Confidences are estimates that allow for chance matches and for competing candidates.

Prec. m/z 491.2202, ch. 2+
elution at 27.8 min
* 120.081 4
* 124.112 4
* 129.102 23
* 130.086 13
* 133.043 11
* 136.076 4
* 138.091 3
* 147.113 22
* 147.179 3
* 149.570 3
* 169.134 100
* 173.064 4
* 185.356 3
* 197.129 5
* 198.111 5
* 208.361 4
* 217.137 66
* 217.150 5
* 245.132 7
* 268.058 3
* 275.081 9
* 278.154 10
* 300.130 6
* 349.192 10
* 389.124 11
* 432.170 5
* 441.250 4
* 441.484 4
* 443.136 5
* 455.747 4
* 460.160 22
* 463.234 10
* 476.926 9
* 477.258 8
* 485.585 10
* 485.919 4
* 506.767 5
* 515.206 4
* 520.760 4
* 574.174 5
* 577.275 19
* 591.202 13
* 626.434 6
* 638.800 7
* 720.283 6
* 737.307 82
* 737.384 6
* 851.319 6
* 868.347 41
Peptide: LMC(cam)NNAMK, probability 99%
Mods: carbamidomethylation on C3
Chemical formula: C38H68N12O12S3
Theoretical neutral mass: 980.4242 Da
Error: +1.7 ppm
Explained intensity: 60%
Backbone bonds with an ion: 7 of 7
Protein: Bromodomain-containing protein 7-like (LOC113501386, A0A7E5WCE7)
Position in protein: 161-168
Species: Trichoplusia ni
Order not fixed by the main ion series: none
Marked peaks: 129.10 is y_1-H2O, 130.09 is y_1-NH3, 133.04 is immonium C(cam), 147.11 is y_1, 217.14 is a_2, 245.13 is b_2, 275.08 is int(C(cam)N), 278.15 is y_2, 300.13 is int(NNA), 349.19 is y_3, 389.12 is int(C(cam)NN), 460.16 is int(C(cam)NNA), 463.23 is y_4, 577.28 is y_5, 720.28 is y_6-NH3, 737.31 is y_6, 851.32 is y_7-NH3, 868.35 is y_7

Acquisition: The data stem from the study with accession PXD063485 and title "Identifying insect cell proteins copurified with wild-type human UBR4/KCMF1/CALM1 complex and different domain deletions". The sample analysed here came from Trichoplusia ni. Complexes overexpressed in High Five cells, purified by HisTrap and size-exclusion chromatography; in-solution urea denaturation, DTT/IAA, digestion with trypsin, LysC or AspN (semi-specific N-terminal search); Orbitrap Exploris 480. Sample details: strain: High Five cells; material: purified recombinant human UBR4/KCMF1/CALM1 complex with copurified insect proteins; extract: HisTrap affinity and size-exclusion purification. Digestion of the proteins employed trypsin. The instrument in this experiment was Orbitrap Exploris 480; ions were fragmented by HCD.